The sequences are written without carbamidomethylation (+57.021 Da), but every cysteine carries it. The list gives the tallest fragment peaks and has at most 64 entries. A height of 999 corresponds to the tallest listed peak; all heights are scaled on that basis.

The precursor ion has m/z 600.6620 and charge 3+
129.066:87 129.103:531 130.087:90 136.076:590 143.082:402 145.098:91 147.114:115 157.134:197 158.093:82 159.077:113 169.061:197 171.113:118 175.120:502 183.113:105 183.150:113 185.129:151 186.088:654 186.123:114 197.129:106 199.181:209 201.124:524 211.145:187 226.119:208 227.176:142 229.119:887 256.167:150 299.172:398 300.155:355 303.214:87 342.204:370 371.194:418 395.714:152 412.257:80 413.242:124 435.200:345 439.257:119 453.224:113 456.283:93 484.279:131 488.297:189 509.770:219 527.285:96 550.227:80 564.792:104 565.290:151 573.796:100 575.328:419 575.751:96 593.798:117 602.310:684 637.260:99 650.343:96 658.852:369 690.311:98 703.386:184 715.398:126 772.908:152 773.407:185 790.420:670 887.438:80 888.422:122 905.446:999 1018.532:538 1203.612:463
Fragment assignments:
175.12: y1 +R
303.21: y2 +K
488.30: y4 +GQ
575.33: y5 +S
703.39: y6 +Q
790.42: y7 +S
395.71: y7^2+
905.45: y8 +D
453.22: y8^2+
1018.53: y9 +I
509.77: y9^2+
573.80: y10^2+ +Q
1203.61: y11 +G
602.31: y11^2+
658.85: y12^2+ +L
715.40: y13^2+ +L
772.91: y14^2+ +D
143.08: b2 +AA
256.17: b3 +I
371.19: b4 +D
484.28: b5 +L
158.09: y1-NH3
887.44: y8-H2O
888.42: y8-NH3
564.79: y10-H2O^2+
565.29: y10-NH3^2+
593.80: y11-NH3^2+
650.34: y12-NH3^2+
456.28: a5
157.13: int AI-CO
171.11: int LG
185.13: int AI
186.09: int GQ
199.18: int LL-CO
201.12: int ID-CO
227.18: int LL
229.12: int ID
299.17: int LGQ
300.16: int AID
342.20: int IDL
412.26: int LLGQ
413.24: int AIDL
773.41: y14^2+ iso1
Possible sequences: {"AAIDLLGQIDSQSGQKR": 0.99}
Mods: none
Formula: C75H130N24O27
Precursor error: +5.8 ppm
Share of listed intensity explained: 77%
Bonds covered: 14 of 16
Protein match: Hemerythrin-like domain-containing protein (KsCSTR_33310, Q1Q4G9)
Organism: Kuenenia stuttgartiensis
Measured neutral mass: 1798.964 Da
Residues whose order the peaks leave open: G14-Q15

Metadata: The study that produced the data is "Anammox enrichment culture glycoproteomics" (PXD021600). Species in the dataset: Candidatus Kuenenia stuttgartensis and Candidatus Brocadia sapporoensis. The study characterises the surface-layer protein glycosylation of anammox bacteria, mainly Ca. Kuenenia stuttgartiensis, using a new untargeted glycoproteomics approach that bins glycan masses from high-resolution shotgun proteomics data. Enrichment culture biomass and a gel-isolated putative surface-layer protein of Ca. Brocadia sapporoensis were analysed. Proteins were cut into peptides with trypsin. Instrument: Q Exactive, HCD.